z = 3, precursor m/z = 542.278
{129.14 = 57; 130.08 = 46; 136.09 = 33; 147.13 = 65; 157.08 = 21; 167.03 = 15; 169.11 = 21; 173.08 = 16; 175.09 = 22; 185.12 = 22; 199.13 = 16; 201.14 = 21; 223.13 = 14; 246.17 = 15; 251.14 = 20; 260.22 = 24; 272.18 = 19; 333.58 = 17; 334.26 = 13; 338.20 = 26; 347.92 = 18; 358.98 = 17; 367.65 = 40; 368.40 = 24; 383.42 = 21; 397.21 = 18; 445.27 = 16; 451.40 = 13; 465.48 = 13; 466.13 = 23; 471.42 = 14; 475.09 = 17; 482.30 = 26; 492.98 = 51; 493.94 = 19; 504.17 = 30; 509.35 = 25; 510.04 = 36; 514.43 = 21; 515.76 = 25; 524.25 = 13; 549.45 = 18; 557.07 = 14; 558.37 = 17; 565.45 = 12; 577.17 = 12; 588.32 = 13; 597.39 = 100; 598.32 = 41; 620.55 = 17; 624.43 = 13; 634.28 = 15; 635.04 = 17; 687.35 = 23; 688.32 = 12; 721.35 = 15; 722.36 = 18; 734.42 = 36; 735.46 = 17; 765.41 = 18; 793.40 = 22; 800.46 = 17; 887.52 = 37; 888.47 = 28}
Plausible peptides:
1. DIRET(ph)PVHSLHLK (99%)
Molecular formula: C68H114N21O23P
Theoretical neutral mass: 1623.8134 Da
Source protein: Adipose-secreted signaling protein (Adissp, Q9D1K7)
Location: 79-91
Precursor neutral mass: 1623.812 Da
Stretches of unproven order: D1-V7, L10-H11
Labelled peaks:
  597.39 y5
  147.13 y1
  129.14 y1-H2O
  598.32 y5 13C
  367.65 y6^2
  510.04 prec-H3PO4^3
  734.42 y6
  509.35 b9-H3PO4^2
  260.22 y2
  793.40 b7-H3PO4
  201.14 a2
  549.45 b9-H2O^2
  558.37 b9^2
  735.46 y6 13C

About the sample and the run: The sample was obtained from Mus musculus. The mass spectrometer was Orbitrap Fusion Lumos. Low-resolution MS/MS; allow 0.5 m/z on fragment masses.